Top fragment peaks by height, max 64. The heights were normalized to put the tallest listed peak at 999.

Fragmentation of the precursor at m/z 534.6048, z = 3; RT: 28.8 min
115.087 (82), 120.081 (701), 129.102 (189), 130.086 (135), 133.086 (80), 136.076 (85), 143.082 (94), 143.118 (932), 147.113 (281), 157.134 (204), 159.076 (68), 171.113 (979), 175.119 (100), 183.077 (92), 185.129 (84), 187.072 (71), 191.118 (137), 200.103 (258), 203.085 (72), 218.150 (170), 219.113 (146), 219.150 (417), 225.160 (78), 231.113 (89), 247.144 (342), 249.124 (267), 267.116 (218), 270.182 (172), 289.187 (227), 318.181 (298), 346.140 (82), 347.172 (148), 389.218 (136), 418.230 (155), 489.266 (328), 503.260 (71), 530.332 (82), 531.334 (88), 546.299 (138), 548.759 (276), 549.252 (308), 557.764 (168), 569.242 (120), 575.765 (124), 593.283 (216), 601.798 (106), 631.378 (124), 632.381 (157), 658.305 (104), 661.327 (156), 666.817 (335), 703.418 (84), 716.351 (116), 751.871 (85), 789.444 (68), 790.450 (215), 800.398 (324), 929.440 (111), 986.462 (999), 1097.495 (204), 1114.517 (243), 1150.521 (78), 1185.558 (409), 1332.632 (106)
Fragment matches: {"175.119": "y(1)", "800.398": "y(6)", "929.440": "y(7)", "986.462": "y(8)", "1114.517": "y(9)", "557.764": "y(9)²⁺", "716.351": "y(12)²⁺", "171.113": "b(2)", "1097.495": "y(9)-NH3", "548.759": "y(9)-H2O²⁺", "549.252": "y(9)-NH3²⁺", "143.118": "a(2)", "159.076": "internal GE-CO", "187.072": "internal GE", "318.181": "internal IGF", "120.081": "immonium F"}
Leading candidate: GLIGFQGEFM[+31.9898]TLTR
Confidence in the match: 40%

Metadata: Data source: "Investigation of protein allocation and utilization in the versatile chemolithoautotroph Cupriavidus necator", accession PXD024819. The sample derives from Cupriavidus necator H16. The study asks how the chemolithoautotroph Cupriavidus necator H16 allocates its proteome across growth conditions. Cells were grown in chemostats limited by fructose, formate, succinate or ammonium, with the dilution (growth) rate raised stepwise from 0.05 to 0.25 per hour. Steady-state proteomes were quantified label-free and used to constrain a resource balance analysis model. The sample: strain: H16 (DSM 428); genome: GCA_000009285.2; material: whole cells; setting: chemostat steady state; medium: minimal medium, ammonium limitation (fructose carbon source); dilution rate: 0.25 per hour. Protease used: trypsin. These are HCD spectra acquired on Q Exactive HF.